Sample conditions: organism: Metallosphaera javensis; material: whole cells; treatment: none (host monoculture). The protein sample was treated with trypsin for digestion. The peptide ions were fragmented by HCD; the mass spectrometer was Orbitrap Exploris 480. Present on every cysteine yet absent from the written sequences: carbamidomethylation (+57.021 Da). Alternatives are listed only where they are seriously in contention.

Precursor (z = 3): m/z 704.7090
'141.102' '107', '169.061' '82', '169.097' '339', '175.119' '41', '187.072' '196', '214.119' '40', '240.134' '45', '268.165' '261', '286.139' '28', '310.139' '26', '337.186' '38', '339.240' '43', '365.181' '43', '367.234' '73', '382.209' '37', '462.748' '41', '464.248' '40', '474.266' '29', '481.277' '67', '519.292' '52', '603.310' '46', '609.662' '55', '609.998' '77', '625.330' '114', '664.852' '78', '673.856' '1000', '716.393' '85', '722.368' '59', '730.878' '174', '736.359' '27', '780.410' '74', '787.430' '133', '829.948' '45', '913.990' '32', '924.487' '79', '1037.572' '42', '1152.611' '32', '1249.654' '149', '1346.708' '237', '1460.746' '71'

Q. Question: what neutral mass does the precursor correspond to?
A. M = (m/z − 1.00728) × 3 = 2111.105 Da.

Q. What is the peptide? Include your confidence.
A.
1) EGVPAVVNPPDLHAIEEAVR (0.99)

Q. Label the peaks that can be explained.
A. 673.856 -> y12 2+, 169.097 -> internal PA, 268.165 -> internal VPA, 1346.708 -> y12, 187.072 -> b2, 730.878 -> y13 2+, 1249.654 -> y11, 787.430 -> y7, 625.330 -> y11 2+, 141.102 -> internal PA-CO, 716.393 -> y6, 169.061 -> b2-H2O, 924.487 -> y8, 664.852 -> y12-H2O 2+, 609.998 -> y17 3+ iso1, 780.410 -> y14 2+, 367.234 -> internal VPAV, 1460.746 -> y13, 481.277 -> internal PAVVN, 722.368 -> y13-NH3 2+, 609.662 -> y17 3+, 519.292 -> y9 2+, 603.310 -> y5, 829.948 -> y15 2+, 365.181 -> b4-H2O, 1037.572 -> y9, 175.119 -> y1, 462.748 -> y8 2+, 214.119 -> internal VN, 913.990 -> y17 2+, 474.266 -> y4, 286.139 -> b3, 310.139 -> internal PPD